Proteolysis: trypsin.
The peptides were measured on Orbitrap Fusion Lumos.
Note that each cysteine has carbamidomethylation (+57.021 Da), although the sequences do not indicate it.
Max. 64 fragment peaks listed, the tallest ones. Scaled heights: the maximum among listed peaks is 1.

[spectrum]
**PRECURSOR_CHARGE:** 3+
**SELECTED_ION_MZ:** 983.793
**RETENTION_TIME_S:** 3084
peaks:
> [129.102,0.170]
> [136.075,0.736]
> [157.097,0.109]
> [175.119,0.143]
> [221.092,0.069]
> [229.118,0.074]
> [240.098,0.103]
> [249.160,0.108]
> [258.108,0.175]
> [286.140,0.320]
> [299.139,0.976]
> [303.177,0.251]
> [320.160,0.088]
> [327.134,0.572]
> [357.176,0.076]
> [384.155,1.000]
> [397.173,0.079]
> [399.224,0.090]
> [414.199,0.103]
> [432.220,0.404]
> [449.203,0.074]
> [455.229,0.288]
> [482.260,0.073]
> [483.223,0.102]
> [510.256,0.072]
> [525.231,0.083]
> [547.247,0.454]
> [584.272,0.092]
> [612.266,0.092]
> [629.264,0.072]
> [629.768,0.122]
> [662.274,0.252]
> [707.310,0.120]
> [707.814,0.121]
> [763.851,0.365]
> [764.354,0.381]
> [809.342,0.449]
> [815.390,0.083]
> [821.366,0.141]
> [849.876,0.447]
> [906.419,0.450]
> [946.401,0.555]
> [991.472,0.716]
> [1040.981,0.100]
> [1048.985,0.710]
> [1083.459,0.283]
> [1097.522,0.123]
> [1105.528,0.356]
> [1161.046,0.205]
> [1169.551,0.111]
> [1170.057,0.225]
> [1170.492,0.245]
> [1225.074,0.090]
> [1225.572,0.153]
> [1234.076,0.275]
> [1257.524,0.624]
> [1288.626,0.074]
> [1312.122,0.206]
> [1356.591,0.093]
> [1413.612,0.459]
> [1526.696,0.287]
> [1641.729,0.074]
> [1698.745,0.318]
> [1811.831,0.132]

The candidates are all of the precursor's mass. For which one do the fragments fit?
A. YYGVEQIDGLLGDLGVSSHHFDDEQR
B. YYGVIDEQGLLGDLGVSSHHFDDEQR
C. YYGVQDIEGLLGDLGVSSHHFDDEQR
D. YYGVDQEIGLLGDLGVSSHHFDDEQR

A.

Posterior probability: 0.99
Peak assignments:
129.102  internal GV-28
136.075  imm. Y
157.097  internal GV
175.119  y1
221.092  internal YG
229.118  internal VE
240.098  internal EQ-18
258.108  internal EQ
286.140  internal GVE
299.139  a2
303.177  y2
320.160  internal YGV
327.134  b2
357.176  internal VEQ
384.155  b3
399.224  internal IDGL
414.199  internal GVEQ
432.220  y3
449.203  internal YGVE
455.229  a4
483.223  b4
547.247  y4
584.272  a5
612.266  b5
629.264  y10^2+
662.274  y5
707.310  y12^2+
707.814  y12^2+ isotope
763.851  y13^2+
764.354  y13^2+ isotope
809.342  y6
821.366  y14^2+
849.876  y15^2+
906.419  y16^2+
946.401  y7
991.472  y18^2+
1048.985  y19^2+
1083.459  y8
1105.528  y20^2+
1161.046  y21-17^2+
1169.551  y21^2+
1170.057  y21^2+ isotope
1170.492  y9
1225.074  y22-18^2+
1225.572  y22-17^2+
1234.076  y22^2+
1257.524  y10
1312.122  y24^2+
1356.591  y11
1413.612  y12
1526.696  y13
1641.729  y14
1698.745  y15
1811.831  y16